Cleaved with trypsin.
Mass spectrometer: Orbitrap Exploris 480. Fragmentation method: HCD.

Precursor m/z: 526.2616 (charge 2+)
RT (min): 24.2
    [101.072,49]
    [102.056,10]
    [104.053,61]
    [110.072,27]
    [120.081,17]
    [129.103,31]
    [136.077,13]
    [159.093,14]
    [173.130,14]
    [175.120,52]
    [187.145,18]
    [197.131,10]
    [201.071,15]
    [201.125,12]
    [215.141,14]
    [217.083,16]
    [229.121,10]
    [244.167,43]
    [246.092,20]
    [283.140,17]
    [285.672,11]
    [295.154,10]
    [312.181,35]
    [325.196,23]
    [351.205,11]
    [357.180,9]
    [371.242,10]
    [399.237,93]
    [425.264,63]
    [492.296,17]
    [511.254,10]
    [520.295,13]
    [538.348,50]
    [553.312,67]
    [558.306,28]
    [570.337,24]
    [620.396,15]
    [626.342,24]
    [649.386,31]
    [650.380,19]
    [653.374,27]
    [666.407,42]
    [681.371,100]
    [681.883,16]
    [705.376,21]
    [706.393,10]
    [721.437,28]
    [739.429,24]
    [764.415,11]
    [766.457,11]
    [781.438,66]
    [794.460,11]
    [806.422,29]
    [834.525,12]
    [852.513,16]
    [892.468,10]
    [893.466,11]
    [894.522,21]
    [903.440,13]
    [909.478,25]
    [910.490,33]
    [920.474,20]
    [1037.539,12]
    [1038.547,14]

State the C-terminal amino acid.
Lysine, symbol K.

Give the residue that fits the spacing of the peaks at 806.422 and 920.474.
gap=114.052; residue=asparagine (N); residue mass=114.043

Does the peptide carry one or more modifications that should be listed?
No modification to report.

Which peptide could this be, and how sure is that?
- MNTFWQPK | very high, 99%

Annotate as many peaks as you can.
244.167	y2 +PK
558.306	y4 +WQ
705.376	y5 +F
806.422	y6 +T
920.474	y7 +N
246.092	b2 +MN
129.103	y1-H2O
903.440	y7-NH3
101.072	imm. Q
104.053	imm. M
120.081	imm. F
159.093	imm. W
Probable second peptide in the scan: RIEPGQLDQLLHR [z=3] - y1 175.120, y2 312.181, b3 399.237, y3 425.264, y4 538.348, b5 553.312, y5 666.407, b6 681.371, y6 781.438, b7 794.460, y7 894.522, b8 909.478, b9 1037.539